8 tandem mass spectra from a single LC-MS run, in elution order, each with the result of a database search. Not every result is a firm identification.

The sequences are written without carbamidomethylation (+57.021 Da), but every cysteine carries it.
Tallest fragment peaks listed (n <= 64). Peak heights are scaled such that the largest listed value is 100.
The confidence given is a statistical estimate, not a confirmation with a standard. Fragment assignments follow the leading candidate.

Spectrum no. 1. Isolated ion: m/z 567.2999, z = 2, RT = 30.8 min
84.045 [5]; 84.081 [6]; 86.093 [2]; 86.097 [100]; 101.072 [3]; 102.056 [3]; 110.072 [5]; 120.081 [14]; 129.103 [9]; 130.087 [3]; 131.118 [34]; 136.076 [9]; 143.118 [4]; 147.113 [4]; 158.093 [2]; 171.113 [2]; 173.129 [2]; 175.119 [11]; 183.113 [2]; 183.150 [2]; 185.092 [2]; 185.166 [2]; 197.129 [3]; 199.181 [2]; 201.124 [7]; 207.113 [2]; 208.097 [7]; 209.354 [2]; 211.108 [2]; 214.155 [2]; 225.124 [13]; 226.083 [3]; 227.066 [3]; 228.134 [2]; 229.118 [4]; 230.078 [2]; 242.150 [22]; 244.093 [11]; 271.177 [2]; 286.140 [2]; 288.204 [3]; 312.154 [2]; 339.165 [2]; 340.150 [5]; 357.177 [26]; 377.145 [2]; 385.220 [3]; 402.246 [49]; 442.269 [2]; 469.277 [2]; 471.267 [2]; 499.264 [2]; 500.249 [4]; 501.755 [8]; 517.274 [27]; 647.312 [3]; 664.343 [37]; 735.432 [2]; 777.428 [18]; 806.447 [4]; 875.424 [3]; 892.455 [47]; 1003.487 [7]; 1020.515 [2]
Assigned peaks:
| m/z | ion |
|---|---|
| 175.119 | y_1 +R |
| 288.204 | y_2 +L |
| 402.246 | y_3 +N |
| 517.274 | y_4 +N(deam) |
| 664.343 | y_5 +F |
| 777.428 | y_6 +I |
| 892.455 | y_7 +D |
| 1020.515 | y_8 +Q |
| 242.150 | b_2 +LQ |
| 357.177 | b_3 +D |
| 158.093 | y_1-NH3 |
| 271.177 | y_2-NH3 |
| 385.220 | y_3-NH3 |
| 499.264 | y_4-H2O |
| 500.249 | y_4-NH3 |
| 647.312 | y_5-NH3 |
| 875.424 | y_7-NH3 |
| 1003.487 | y_8-NH3 |
| 501.755 | y_8-H2O++ |
| 225.124 | b_2-NH3 |
| 339.165 | b_3-H2O |
| 340.150 | b_3-NH3 |
| 214.155 | a_2 |
| 201.124 | internal DI-CO |
| 228.134 | internal NL |
| 229.118 | internal DI |
| 230.078 | internal N(deam)N |
| 244.093 | internal QD |
| 377.145 | internal FN(deam)N |
| 84.045 | imm(Q-NH3) |
| 86.097 | imm(L/I) |
| 101.072 | imm(Q) |
| 120.081 | imm(F) |
Best hit: LQDIFN(deam)NLR, probability 0.98
Chemical formula: C50H80N14O16; Calculated mass: 1132.5877 Da; Share of listed intensity explained: 78%

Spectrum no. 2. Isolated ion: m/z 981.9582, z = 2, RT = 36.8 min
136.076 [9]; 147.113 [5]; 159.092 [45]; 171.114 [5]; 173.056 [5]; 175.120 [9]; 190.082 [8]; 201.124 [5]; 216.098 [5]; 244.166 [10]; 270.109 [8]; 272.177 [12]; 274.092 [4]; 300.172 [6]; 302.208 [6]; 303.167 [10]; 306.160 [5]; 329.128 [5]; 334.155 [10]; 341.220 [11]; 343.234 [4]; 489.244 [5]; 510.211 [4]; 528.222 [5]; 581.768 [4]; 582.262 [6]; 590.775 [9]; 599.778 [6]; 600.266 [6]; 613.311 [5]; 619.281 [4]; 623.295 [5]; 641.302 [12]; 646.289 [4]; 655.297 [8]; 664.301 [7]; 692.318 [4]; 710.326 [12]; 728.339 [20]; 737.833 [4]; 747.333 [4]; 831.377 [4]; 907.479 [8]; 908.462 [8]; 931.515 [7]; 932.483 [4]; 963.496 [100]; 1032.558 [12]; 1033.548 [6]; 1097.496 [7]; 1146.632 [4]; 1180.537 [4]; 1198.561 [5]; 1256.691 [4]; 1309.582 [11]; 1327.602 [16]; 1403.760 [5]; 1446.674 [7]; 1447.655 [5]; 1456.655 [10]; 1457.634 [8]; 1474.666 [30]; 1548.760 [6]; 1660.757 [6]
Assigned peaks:
| m/z | ion |
|---|---|
| 190.082 | y_2 +GN |
| 303.167 | y_3 +L |
| 489.244 | y_4 +W |
| 528.222 | b_5 |
| 641.302 | b_6 +L |
| 728.339 | b_7 +S |
| 1097.496 | b_11 |
| 1198.561 | b_12 +T |
| 599.778 | b_12++ |
| 1327.602 | b_13 +E |
| 664.301 | b_13++ |
| 1474.666 | b_14 +F |
| 737.833 | b_14++ |
| 1660.757 | b_15 +W |
| 173.056 | y_2-NH3 |
| 619.281 | y_5-NH3 |
| 510.211 | b_5-H2O |
| 623.295 | b_6-H2O |
| 710.326 | b_7-H2O |
| 1180.537 | b_12-H2O |
| 590.775 | b_12-H2O++ |
| 1309.582 | b_13-H2O |
| 655.297 | b_13-H2O++ |
| 1456.655 | b_14-H2O |
| 1457.634 | b_14-NH3 |
| 613.311 | a_6 |
| 1446.674 | a_14 |
| 171.114 | internal LG |
| 201.124 | internal LS |
| 216.098 | internal NT |
| 272.177 | internal WL-CO |
| 300.172 | internal WL |
| 306.160 | internal FW-CO |
| 334.155 | internal FW |
| 600.266 | internal PTGNTE |
| 159.092 | imm(W) |
Best hit: EGFGHLSPTGNTEFWLGN, probability 0.99
Chemical formula: C89H123N23O28; Calculated mass: 1961.8908 Da; Share of listed intensity explained: 56%

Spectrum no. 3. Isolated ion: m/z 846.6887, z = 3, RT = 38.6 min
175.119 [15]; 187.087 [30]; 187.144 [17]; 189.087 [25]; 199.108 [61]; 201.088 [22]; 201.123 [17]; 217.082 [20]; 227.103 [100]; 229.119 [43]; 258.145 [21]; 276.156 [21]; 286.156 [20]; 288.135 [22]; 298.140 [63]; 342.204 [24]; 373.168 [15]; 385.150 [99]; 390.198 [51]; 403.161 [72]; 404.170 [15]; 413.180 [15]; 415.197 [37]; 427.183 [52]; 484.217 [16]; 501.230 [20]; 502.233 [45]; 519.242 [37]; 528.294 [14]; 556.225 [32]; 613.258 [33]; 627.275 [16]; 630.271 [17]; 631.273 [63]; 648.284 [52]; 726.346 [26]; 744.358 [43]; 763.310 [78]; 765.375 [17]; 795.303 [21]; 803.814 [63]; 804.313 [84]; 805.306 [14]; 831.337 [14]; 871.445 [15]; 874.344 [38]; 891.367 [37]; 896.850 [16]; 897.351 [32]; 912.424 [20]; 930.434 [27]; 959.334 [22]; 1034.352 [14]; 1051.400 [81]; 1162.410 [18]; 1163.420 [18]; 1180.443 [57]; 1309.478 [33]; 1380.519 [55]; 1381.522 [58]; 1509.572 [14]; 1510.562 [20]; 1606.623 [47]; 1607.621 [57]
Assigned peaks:
| m/z | ion |
|---|---|
| 276.156 | y_2 +EK |
| 390.198 | y_3 +N |
| 519.242 | y_4 +E |
| 648.284 | y_5 +E |
| 763.310 | y_6 +D |
| 891.367 | y_7 +Q |
| 1051.400 | y_8 +C |
| 1180.443 | y_9 +E |
| 1309.478 | y_10 +E |
| 1380.519 | y_11 +A |
| 1509.572 | y_12 +E |
| 1606.623 | y_13 +P |
| 803.814 | y_13++ |
| 896.850 | y_14++ +W |
| 217.082 | b_2 +DT |
| 403.161 | b_3 +W |
| 502.233 | b_4 +V |
| 631.273 | b_5 +E |
| 744.358 | b_6 +L |
| 930.434 | b_7 +W |
| 258.145 | y_2-H2O |
| 373.168 | y_3-NH3 |
| 187.087 | y_3-NH3++ |
| 501.230 | y_4-H2O |
| 630.271 | y_5-H2O |
| 874.344 | y_7-NH3 |
| 1163.420 | y_9-NH3 |
| 795.303 | y_13-NH3++ |
| 385.150 | b_3-H2O |
| 484.217 | b_4-H2O |
| 613.258 | b_5-H2O |
| 726.346 | b_6-H2O |
| 912.424 | b_7-H2O |
| 189.087 | a_2 |
| 199.108 | internal PE-CO |
| 201.088 | internal EA |
| 201.123 | internal VE-CO |
| 227.103 | internal PE |
| 229.119 | internal VE |
| 286.156 | internal WV |
| 288.135 | internal TW |
| 298.140 | internal PEA |
| 342.204 | internal VEL |
| 413.180 | internal WPE |
| 415.197 | internal WVE |
| 427.183 | internal PEAE |
| 556.225 | internal PEAEE |
| 804.313 | y_13++ M+1 |
| 897.351 | y_14++ M+1 |
| 1381.522 | y_11 M+1 |
| 1607.621 | y_13 M+1 |
Best hit: DTWVELWPEAEECQDEENEK selected as M+2, probability 0.99
Chemical formula: C108H154N26O43S; Calculated mass: 2535.0384 Da; Share of listed intensity explained: 91%

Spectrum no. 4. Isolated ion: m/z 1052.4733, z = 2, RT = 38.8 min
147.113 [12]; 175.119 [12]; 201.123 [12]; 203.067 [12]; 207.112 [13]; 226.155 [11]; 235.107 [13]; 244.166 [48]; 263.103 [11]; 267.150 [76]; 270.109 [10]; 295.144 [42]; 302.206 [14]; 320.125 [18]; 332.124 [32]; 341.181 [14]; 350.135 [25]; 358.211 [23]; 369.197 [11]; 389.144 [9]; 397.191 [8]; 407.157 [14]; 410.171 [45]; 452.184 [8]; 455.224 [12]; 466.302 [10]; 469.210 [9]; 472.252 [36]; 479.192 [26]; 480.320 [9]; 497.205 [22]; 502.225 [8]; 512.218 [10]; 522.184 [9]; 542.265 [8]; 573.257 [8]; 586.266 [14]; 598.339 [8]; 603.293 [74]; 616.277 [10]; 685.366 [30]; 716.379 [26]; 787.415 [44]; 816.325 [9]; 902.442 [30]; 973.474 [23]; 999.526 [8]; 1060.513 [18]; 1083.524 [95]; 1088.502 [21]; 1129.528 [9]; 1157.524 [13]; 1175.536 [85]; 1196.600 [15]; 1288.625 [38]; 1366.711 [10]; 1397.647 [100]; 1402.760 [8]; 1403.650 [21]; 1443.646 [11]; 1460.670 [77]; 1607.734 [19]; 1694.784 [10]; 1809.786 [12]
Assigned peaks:
| m/z | ion |
|---|---|
| 147.113 | y_1 +K |
| 244.166 | y_2 +P |
| 358.211 | y_3 +N |
| 472.252 | y_4 +N |
| 603.293 | y_5 +M |
| 716.379 | y_6 +I |
| 787.415 | y_7 +A |
| 902.442 | y_8 +D |
| 973.474 | y_9 +A |
| 1060.513 | y_10 +S |
| 1175.536 | y_11 +S(fo) |
| 1288.625 | y_12 +L |
| 1403.650 | y_13 +D |
| 1460.670 | y_14 +G |
| 1607.734 | y_15 +F |
| 1694.784 | y_16 +S |
| 1809.786 | y_17 +D |
| 295.144 | b_2 +FF |
| 410.171 | b_3 +D |
| 497.205 | b_4 +S |
| 816.325 | b_7 +FGD |
| 226.155 | y_2-H2O |
| 341.181 | y_3-NH3 |
| 455.224 | y_4-NH3 |
| 586.266 | y_5-NH3 |
| 1157.524 | y_11-H2O |
| 1443.646 | y_14-NH3 |
| 479.192 | b_4-H2O |
| 267.150 | a_2 |
| 469.210 | a_4 |
| 203.067 | internal DS |
| 207.112 | internal SF-CO |
| 235.107 | internal SF |
| 263.103 | internal FD |
| 320.125 | internal FGD |
| 332.124 | internal FDS-H2O |
| 350.135 | internal FDS |
| 407.157 | internal DSFG |
Best hit: FFDSFGDLS(fo)SADAIMNNPK, probability 0.50; alternatively FFDSFGDLSS(fo)ADAIMNNPK, probability 0.40
Too few site-determining ions to place the modification firmly.

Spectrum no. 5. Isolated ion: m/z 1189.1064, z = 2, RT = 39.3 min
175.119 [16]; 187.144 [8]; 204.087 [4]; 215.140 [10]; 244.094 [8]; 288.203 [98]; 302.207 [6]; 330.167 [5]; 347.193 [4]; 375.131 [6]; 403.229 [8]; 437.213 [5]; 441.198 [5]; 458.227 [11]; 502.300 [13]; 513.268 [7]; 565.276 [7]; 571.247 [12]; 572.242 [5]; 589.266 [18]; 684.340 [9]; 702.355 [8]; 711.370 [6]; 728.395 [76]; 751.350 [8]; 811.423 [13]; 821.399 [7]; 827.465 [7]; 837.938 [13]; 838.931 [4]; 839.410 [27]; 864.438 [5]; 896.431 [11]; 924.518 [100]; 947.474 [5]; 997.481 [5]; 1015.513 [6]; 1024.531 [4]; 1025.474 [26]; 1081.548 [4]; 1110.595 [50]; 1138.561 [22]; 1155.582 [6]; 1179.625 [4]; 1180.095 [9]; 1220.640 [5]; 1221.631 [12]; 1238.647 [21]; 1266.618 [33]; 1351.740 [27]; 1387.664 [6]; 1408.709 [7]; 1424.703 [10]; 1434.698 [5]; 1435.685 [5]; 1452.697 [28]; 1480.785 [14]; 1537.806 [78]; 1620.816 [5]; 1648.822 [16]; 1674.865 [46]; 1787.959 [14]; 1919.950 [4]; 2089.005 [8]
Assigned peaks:
| m/z | ion |
|---|---|
| 175.119 | y_1 +R |
| 288.203 | y_2 +L |
| 403.229 | y_3 +D |
| 502.300 | y_4 +V |
| 728.395 | y_6 +PE |
| 827.465 | y_7 +V |
| 924.518 | y_8 +P |
| 1110.595 | y_9 +W |
| 1238.647 | y_10 +Q |
| 1351.740 | y_11 +L |
| 1480.785 | y_12 +E |
| 1537.806 | y_13 +G |
| 1674.865 | y_14 +H |
| 837.938 | y_14++ |
| 1787.959 | y_15 +L |
| 1081.548 | y_18++ +DQM |
| 215.140 | b_2 +TI |
| 330.167 | b_3 +D |
| 458.227 | b_4 +Q |
| 589.266 | b_5 +M |
| 702.355 | b_6 +L |
| 839.410 | b_7 +H |
| 896.431 | b_8 +G |
| 1025.474 | b_9 +E |
| 1138.561 | b_10 +L |
| 1266.618 | b_11 +Q |
| 1452.697 | b_12 +W |
| 1648.822 | b_14 +PV |
| 2089.005 | b_18 |
| 711.370 | y_6-NH3 |
| 1220.640 | y_10-H2O |
| 1221.631 | y_10-NH3 |
| 1015.513 | y_17-NH3++ |
| 441.198 | b_4-NH3 |
| 572.242 | b_5-NH3 |
| 684.340 | b_6-H2O |
| 821.399 | b_7-H2O |
| 1434.698 | b_12-H2O |
| 864.438 | b_15-H2O++ |
| 187.144 | a_2 |
| 997.481 | a_9 |
| 1424.703 | a_12 |
| 1620.816 | a_14 |
| 1180.095 | precursor-NH3++ |
| 244.094 | internal DQ |
| 375.131 | internal DQM |
| 437.213 | internal LHGE |
Best hit: TIDQMLHGELQWPVPEVDLR selected as M+1, probability 0.99
Chemical formula: C106H166N28O32S; Calculated mass: 2375.1944 Da; Share of listed intensity explained: 90%

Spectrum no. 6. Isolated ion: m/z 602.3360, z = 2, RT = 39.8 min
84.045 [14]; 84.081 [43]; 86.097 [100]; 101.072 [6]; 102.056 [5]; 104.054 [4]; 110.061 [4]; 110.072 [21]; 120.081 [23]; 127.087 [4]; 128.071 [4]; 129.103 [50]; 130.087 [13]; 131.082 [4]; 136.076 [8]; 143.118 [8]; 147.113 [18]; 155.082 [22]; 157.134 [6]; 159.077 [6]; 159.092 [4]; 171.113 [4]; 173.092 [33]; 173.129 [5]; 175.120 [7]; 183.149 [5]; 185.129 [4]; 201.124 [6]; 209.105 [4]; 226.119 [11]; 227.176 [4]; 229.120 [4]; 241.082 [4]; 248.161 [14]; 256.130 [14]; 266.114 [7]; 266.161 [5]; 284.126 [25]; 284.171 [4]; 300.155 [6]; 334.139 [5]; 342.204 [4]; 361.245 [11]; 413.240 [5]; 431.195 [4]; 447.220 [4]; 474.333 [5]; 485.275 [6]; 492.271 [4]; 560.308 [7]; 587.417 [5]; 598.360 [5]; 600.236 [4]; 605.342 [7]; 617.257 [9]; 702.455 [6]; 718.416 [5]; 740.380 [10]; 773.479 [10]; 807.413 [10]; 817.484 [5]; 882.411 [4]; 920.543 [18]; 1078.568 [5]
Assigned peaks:
| m/z | ion |
|---|---|
| 147.113 | y_1 +K |
| 248.161 | y_2 +T |
| 361.245 | y_3 +L |
| 474.333 | y_4 +L |
| 587.417 | y_5 +L |
| 773.479 | y_7 +AD |
| 920.543 | y_8 +F |
| 284.126 | b_2 +(+26)-EQ |
| 431.195 | b_3 +F |
| 617.257 | b_5 +AD |
| 129.103 | y_1-H2O |
| 130.087 | y_1-NH3 |
| 266.114 | b_2-H2O |
| 600.236 | b_5-NH3 |
| 128.071 | a_1 |
| 256.130 | a_2 |
| 201.124 | internal DL-CO |
| 227.176 | internal LL |
| 229.120 | internal DL |
| 300.155 | internal ADL |
| 334.139 | internal FAD |
| 342.204 | internal DLL |
| 413.240 | internal ADLL |
| 84.045 | imm(E-H2O) |
| 84.081 | imm(K-NH3) |
| 86.097 | imm(L/I) |
| 101.072 | imm(Q) |
| 102.056 | imm(E) |
| 120.081 | imm(F) |
Best hit: (+26)-EQFADLLLTK, probability 0.90
Calculated mass: 1202.6547 Da; Share of listed intensity explained: 63%

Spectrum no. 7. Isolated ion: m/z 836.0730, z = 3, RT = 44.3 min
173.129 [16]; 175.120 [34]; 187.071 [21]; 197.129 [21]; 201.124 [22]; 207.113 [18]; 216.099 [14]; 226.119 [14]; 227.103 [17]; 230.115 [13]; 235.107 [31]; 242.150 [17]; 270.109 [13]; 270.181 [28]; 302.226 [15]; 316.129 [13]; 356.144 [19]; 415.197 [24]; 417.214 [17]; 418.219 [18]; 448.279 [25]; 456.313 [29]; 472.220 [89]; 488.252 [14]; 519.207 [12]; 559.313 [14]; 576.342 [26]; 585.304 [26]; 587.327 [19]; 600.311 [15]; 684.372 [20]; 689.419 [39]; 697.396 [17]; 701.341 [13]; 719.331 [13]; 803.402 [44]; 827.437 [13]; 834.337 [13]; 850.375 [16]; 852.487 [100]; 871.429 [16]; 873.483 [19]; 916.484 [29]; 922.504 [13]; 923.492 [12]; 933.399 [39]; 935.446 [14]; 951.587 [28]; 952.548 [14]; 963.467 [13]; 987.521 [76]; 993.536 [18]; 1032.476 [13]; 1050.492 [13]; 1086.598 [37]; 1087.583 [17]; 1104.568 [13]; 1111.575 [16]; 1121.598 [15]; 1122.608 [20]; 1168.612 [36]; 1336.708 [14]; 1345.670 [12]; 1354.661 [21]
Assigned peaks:
| m/z | ion |
|---|---|
| 448.279 | y_4 |
| 576.342 | y_5 +Q |
| 689.419 | y_6 +L |
| 852.487 | y_7 +Y |
| 1111.575 | y_9 +CV |
| 1168.612 | y_10 +G |
| 1354.661 | y_12 +GE |
| 197.129 | b_2 +VP |
| 719.331 | b_6 |
| 850.375 | b_7 +M |
| 1050.492 | b_9 +TV |
| 559.313 | y_5-NH3 |
| 935.446 | y_17-H2O++ |
| 933.399 | b_8-H2O |
| 1032.476 | b_9-H2O |
| 356.144 | internal PEE |
Best hit: VPEEYTMTVTGEGCVYLQTSLK selected as M+1, probability 0.99
Chemical formula: C109H173N25O38S2; Calculated mass: 2504.1815 Da; Share of listed intensity explained: 29%

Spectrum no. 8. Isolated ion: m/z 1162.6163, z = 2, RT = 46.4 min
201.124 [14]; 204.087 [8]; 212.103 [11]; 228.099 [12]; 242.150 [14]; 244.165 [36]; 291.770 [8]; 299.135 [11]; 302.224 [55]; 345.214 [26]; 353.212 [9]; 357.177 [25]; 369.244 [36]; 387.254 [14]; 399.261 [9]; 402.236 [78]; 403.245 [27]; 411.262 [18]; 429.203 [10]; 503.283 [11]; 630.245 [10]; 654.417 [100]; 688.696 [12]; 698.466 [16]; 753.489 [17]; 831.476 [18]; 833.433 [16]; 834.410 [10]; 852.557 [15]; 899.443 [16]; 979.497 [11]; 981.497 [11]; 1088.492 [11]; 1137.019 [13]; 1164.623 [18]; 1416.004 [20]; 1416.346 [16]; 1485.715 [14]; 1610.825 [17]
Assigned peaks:
| m/z | ion |
|---|---|
| 244.165 | y_2 +PK |
| 345.214 | y_3 +T |
| 654.417 | y_6 +PIV |
| 753.489 | y_7 +V |
| 852.557 | y_8 +V |
| 242.150 | b_2 +IQ |
| 357.177 | b_3 +D |
| 411.262 | internal PIVT |
Best hit: IQDIDQNTDGSGQVVVPIVTPK selected as M+1, probability 0.90
Chemical formula: C100H167N27O36; Calculated mass: 2322.2067 Da; Share of listed intensity explained: 31%

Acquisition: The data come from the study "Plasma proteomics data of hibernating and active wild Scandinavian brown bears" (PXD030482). The sample analysed here came from Ursus arctos arctos. EDTA plasma denatured with deoxycholate, reduced, alkylated, 50K MWCO filtration, permeate trypsin digested, StageTip desalted; nanoLC (C18, 60 min gradient) Q Exactive HF, data-dependent top-20 HCD, positive mode. Experimental condition: material: blood plasma (EDTA); extract: 50K MWCO filter permeate. Protease for the digest: trypsin. The instrument in this experiment was Q Exactive HF; ions were fragmented by HCD.